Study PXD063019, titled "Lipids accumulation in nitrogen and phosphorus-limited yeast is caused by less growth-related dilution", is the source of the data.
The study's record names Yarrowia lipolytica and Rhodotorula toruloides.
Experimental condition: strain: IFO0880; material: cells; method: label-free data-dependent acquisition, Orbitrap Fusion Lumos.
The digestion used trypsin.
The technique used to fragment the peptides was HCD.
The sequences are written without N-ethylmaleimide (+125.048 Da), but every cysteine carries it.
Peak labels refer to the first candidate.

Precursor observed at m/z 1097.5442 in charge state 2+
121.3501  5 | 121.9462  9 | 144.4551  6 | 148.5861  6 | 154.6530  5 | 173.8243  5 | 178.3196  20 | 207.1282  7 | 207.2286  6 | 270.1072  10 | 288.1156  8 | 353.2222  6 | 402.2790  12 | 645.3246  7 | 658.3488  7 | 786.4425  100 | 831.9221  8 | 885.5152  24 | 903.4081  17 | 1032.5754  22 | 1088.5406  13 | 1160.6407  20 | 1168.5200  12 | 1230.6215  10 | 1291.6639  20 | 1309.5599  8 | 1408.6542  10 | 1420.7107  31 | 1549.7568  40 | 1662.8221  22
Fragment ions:
ion	m/z
b3-H2O	270.11
b3	288.12
y3	402.28
b6	645.32
y7	786.44
y14^2+	831.92
y8	885.52
b8	903.41
y9	1032.58
precursor-H2O^2+	1088.54
y10	1160.64
y11	1291.66
b11	1309.56
b12	1408.65
y12	1420.71
y13	1549.76
y14	1662.82
Ranked matches: {"GTEMLLEEMQFVPTADRVK": "confident"}
Calculated mass: 2193.0810 Da | Backbone bonds with an ion: 10 of 18 | Order not fixed by the main ion series: G1-E3, M4-L5, P13-D16, R17-K19